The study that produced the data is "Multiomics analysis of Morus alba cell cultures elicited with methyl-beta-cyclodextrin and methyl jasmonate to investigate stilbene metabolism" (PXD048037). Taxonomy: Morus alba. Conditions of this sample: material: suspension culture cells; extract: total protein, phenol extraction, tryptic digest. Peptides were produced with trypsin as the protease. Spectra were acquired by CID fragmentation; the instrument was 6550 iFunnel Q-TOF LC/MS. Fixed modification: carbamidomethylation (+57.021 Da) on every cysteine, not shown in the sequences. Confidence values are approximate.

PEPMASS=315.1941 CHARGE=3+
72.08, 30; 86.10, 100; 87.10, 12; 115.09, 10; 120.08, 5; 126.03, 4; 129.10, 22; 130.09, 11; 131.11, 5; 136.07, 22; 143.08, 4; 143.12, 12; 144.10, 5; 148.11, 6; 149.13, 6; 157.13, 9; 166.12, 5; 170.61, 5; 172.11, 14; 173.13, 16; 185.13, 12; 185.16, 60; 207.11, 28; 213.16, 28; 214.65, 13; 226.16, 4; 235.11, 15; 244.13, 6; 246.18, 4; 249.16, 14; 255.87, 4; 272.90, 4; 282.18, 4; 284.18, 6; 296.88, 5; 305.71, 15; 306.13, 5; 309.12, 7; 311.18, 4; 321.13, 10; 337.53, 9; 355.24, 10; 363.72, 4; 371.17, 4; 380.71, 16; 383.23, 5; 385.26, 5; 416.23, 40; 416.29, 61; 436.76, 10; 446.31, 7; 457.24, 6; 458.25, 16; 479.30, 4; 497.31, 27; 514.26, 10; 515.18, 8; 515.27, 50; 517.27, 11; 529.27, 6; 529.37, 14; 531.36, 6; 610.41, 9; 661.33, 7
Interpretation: AYVLPRPK
How sure: fair, 80%
Annotation:
immonium V 72.08
immonium L/I 86.10
y1-NH3 130.09
immonium Y 136.07
a2 207.11
b2 235.11
y5(2+) 305.71
y6(2+) 355.24
y7(2+) 436.76
y4 497.31
y5 610.41